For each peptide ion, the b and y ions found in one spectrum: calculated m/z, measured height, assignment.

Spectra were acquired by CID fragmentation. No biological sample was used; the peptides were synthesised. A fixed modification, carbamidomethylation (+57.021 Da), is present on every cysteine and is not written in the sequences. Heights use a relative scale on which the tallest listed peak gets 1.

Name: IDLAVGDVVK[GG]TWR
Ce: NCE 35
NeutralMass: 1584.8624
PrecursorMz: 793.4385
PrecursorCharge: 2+
ions:
  229.118: 0.02  # b2
  342.202: 0.07  # b3
  361.198: 0.10  # y2
  413.239: 0.09  # b4
  462.246: 0.27  # y3
  512.308: 0.12  # b5
  537.788: 0.02  # y8^2
  569.329: 0.02  # b6
  587.322: 0.07  # y9^2
  613.343: 0.02  # b11^2
  622.841: 0.09  # y10^2
  679.383: 0.15  # y11^2
  684.356: 0.08  # b7
  704.384: 0.40  # y4
  706.383: 0.01  # b12^2
  736.896: 0.16  # y12^2
  783.425: 0.08  # b8
  803.452: 0.32  # y5
  882.493: 0.12  # b9
  902.521: 0.15  # y6
  1017.548: 0.17  # y7
  1074.569: 1.00  # y8
  1124.631: 0.14  # b10
  1173.637: 0.28  # y9
  1225.679: 0.04  # b11
  1244.675: 0.06  # y10
  1411.758: 0.04  # b12

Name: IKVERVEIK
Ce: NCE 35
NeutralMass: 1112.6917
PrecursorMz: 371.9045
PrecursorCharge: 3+
ions:
  147.113: 0.10  # y1
  171.131: 0.02  # b3^2
  242.186: 0.11  # b2
  244.658: 0.04  # y4^2
  260.197: 0.27  # y2
  313.703: 0.05  # b5^2
  322.708: 0.07  # y5^2
  341.255: 0.04  # b3
  363.237: 0.15  # b6^2
  387.229: 0.07  # y6^2
  389.239: 0.03  # y3
  427.758: 0.45  # b7^2
  436.764: 1.00  # y7^2
  470.297: 0.14  # b4
  484.300: 0.16  # b8^2
  488.308: 0.03  # y4
  500.811: 0.92  # y8^2
  644.409: 0.02  # y5
  854.509: 0.02  # b7

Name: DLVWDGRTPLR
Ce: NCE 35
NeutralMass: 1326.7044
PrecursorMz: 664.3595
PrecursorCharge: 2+
ions:
  229.118: 0.06  # b2
  328.187: 0.04  # b3
  350.217: 0.43  # y6^2
  385.256: 0.06  # y3
  407.730: 0.02  # y7^2
  472.235: 0.01  # b8^2
  486.303: 0.06  # y4
  500.770: 0.04  # y8^2
  514.266: 0.01  # b4
  550.304: 0.06  # y9^2
  577.304: 0.02  # b10^2
  606.846: 1.00  # y10^2
  629.293: 0.04  # b5
  642.405: 0.22  # y5
  699.426: 0.06  # y6
  814.453: 0.01  # y7
  842.416: 0.04  # b7
  943.463: 0.04  # b8
  1153.600: 0.11  # b10

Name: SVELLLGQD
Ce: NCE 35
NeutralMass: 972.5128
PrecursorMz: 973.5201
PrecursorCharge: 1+
ions:
  429.234: 0.10  # b4
  432.209: 0.11  # y4
  542.318: 0.50  # b5
  545.293: 0.14  # y5
  655.403: 0.89  # b6
  658.377: 0.17  # y6
  712.424: 0.55  # b7
  787.420: 0.20  # y7
  840.483: 1.00  # b8

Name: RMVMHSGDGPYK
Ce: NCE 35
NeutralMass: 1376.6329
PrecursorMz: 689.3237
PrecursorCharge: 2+
ions:
  310.176: 0.02  # y2
  318.653: 0.04  # y6^2
  387.217: 0.04  # b3
  407.229: 0.04  # y3
  457.702: 0.04  # b8^2
  464.250: 0.62  # y4
  486.213: 0.09  # b9^2
  518.258: 0.08  # b4
  534.739: 0.17  # b10^2
  579.277: 0.02  # y5
  611.273: 0.02  # y11^2
  616.271: 0.14  # b11^2
  636.299: 0.09  # y6
  655.317: 0.17  # b5
  723.331: 0.11  # y7
  742.349: 0.06  # b6
  799.370: 0.04  # b7
  860.390: 0.05  # y8
  914.397: 1.00  # b8
  971.419: 0.10  # b9
  991.430: 0.04  # y9
  1090.499: 0.01  # y10
  1221.539: 0.03  # y11
  1231.535: 0.05  # b11

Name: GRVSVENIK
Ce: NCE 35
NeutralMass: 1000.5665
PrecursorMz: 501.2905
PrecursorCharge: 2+
ions:
  147.113: 0.11  # y1
  214.130: 0.06  # b2
  260.197: 0.14  # y2
  313.198: 0.03  # b3
  314.674: 0.03  # b6^2
  371.696: 0.08  # b7^2
  374.240: 0.29  # y3
  400.230: 0.06  # b4
  428.238: 0.08  # b8^2
  472.780: 0.05  # y8^2
  602.351: 0.05  # y5
  628.341: 0.55  # b6
  689.383: 0.11  # y6
  742.384: 1.00  # b7
  788.451: 0.18  # y7
  855.468: 0.80  # b8

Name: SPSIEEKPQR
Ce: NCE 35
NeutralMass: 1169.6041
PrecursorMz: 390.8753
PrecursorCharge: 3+
ions:
  175.119: 0.08  # y1
  185.092: 0.32  # b2
  200.619: 0.03  # y3^2
  264.666: 0.03  # y4^2
  272.124: 0.03  # b3
  303.178: 0.02  # y2
  329.188: 0.25  # y5^2
  385.208: 1.00  # b4
  386.198: 0.01  # b7^2
  393.709: 0.01  # y6^2
  400.230: 0.17  # y3
  434.724: 0.02  # b8^2
  450.251: 0.19  # y7^2
  493.767: 0.95  # y8^2
  498.753: 0.07  # b9^2
  514.251: 0.08  # b5
  528.325: 0.03  # y4
  542.293: 0.11  # y9^2
  643.293: 0.01  # b6
  657.368: 0.01  # y5

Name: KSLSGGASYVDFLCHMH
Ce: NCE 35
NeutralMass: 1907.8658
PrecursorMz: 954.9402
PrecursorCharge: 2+
ions:
  287.117: 0.03  # y2
  329.218: 0.12  # b3
  416.250: 0.03  # b4
  424.176: 0.17  # y3
  426.217: 0.03  # b9^2
  473.272: 0.08  # b5
  475.751: 0.05  # b10^2
  530.293: 0.11  # b6
  533.264: 0.03  # b11^2
  584.207: 0.20  # y4
  601.330: 0.12  # b7
  611.263: 0.05  # y9^2
  654.779: 0.03  # y10^2
  688.362: 0.14  # b8
  690.297: 0.08  # y11^2
  697.291: 0.33  # y5
  718.808: 0.09  # y12^2
  743.356: 0.09  # b14^2
  747.319: 0.06  # y13^2
  790.835: 0.12  # y14^2
  811.885: 0.61  # b15^2
  844.359: 0.89  # y6
  847.377: 0.35  # y15^2
  851.426: 0.23  # b9
  877.405: 1.00  # b16^2
  890.893: 0.92  # y16^2
  959.386: 0.06  # y7
  1058.455: 0.35  # y8
  1065.521: 0.73  # b11
  1212.589: 0.17  # b12
  1221.518: 0.23  # y9
  1308.550: 0.38  # y10
  1325.674: 0.35  # b13
  1379.587: 0.14  # y11
  1436.609: 0.09  # y12
  1485.704: 0.68  # b14
  1493.630: 0.14  # y13
  1580.662: 0.45  # y14
  1622.763: 0.17  # b15
  1693.746: 0.02  # y15
  1753.804: 0.23  # b16
  1780.778: 0.03  # y16

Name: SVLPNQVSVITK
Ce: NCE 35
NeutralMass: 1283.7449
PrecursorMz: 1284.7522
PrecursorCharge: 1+
ions:
  397.245: 0.02  # b4
  460.313: 0.02  # y4
  511.287: 0.01  # b5
  547.345: 0.22  # y5
  639.346: 0.06  # b6
  646.413: 0.11  # y6
  738.414: 0.27  # b7
  774.472: 0.05  # y7
  825.446: 0.06  # b8
  888.515: 0.16  # y8
  924.515: 0.13  # b9
  985.568: 1.00  # y9
  1037.599: 0.13  # b10
  1098.652: 0.35  # y10
  1138.647: 0.04  # b11

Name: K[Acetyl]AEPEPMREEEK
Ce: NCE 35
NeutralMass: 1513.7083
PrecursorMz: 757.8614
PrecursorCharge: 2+
ions:
  242.150: 0.15  # b2
  276.155: 0.09  # y2
  371.193: 0.40  # b3
  405.198: 0.03  # y3
  411.195: 0.05  # y6^2
  413.194: 0.02  # b7^2
  459.721: 0.05  # y7^2
  468.245: 0.02  # b4
  534.241: 0.02  # y4
  555.766: 0.02  # b9^2
  572.769: 0.23  # y9^2
  597.288: 0.11  # b5
  620.287: 0.05  # b10^2
  637.290: 0.11  # y10^2
  672.809: 0.07  # y11^2
  684.809: 0.08  # b11^2
  690.342: 0.04  # y5
  694.341: 0.04  # b6
  821.382: 0.01  # y6
  825.381: 0.01  # b7
  918.435: 0.52  # y7
  981.482: 0.06  # b8
  1047.478: 0.03  # y8
  1110.525: 0.15  # b9
  1144.530: 1.00  # y9
  1239.567: 0.46  # b10
  1273.573: 0.10  # y10
  1344.610: 0.02  # y11
  1368.610: 0.22  # b11

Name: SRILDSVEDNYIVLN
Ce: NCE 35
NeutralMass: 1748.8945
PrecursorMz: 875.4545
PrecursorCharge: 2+
ions:
  246.145: 0.01  # y2
  345.213: 0.08  # y3
  357.224: 0.02  # b3
  458.297: 0.04  # y4
  470.309: 0.04  # b4
  508.256: 0.02  # b9^2
  585.336: 0.10  # b5
  621.361: 0.03  # y5
  646.810: 0.12  # b11^2
  672.367: 0.04  # b6
  703.352: 0.23  # b12^2
  735.404: 0.10  # y6
  752.886: 1.00  # b13^2
  771.436: 0.12  # b7
  809.428: 0.94  # b14^2
  831.938: 0.02  # y14^2
  850.430: 0.04  # y7
  900.479: 0.08  # b8
  979.473: 0.05  # y8
  1015.505: 0.08  # b9
  1078.542: 0.02  # y9
  1129.548: 0.07  # b10
  1165.573: 0.03  # y10
  1280.600: 0.02  # y11
  1292.612: 0.16  # b11
  1405.696: 0.40  # b12
  1504.764: 0.49  # b13
  1506.769: 0.03  # y13